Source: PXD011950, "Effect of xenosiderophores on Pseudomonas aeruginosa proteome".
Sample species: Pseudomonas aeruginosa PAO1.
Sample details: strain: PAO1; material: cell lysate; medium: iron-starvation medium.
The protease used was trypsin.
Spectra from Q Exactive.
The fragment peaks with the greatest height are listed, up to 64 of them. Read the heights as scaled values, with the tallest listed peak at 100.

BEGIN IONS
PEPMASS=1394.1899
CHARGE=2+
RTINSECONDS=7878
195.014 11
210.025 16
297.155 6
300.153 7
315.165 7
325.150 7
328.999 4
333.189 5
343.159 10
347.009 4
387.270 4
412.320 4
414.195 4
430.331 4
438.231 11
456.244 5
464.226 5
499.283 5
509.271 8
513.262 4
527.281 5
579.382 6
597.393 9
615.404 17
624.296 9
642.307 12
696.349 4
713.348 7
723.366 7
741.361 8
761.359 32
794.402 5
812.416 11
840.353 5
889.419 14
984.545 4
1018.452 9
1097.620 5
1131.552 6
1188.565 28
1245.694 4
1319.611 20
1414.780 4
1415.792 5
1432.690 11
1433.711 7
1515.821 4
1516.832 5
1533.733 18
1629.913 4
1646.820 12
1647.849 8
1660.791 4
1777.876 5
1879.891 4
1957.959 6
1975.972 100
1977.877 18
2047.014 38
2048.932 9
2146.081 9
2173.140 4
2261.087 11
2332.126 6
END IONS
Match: EGGVLADVAPTMLTLMGLEQPAEMTGR, 99%
Modifications: none
Mass error: -0.0 ppm
Matched intensity: 69%
Bond coverage: 18 of 26
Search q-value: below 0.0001
From protein: 2,3-bisphosphoglycerate-independent phosphoglycerate mutase (gpmI, Q9HU53)
Position in protein: 483-509
Residues whose order the peaks leave open: E1-V4, P10-T11, P21-E23, T25-R27
Explained peaks: y3 (333.189); y4 (464.226); y7 (761.359); y8 (889.419); y9 (1018.452); y10 (1131.552); y11 (1188.565); y12 (1319.611); y13 (1432.690); y14 (1533.733); y15 (1646.820); y16 (1777.876); y18 (1975.972); y19 (2047.014); y20 (2146.081); y21 (2261.087); y22 (2332.126); b4 (343.159); b5 (456.244); b6 (527.281); b7 (642.307); b9 (812.416); y18-H2O (1957.959); b4-H2O (325.150); b5-H2O (438.231); b6-H2O (509.271); b7-H2O (624.296); b8-H2O (723.366); b9-H2O (794.402); a4 (315.165); a6 (499.283); internal-QPA (297.155); internal-LAD (300.153)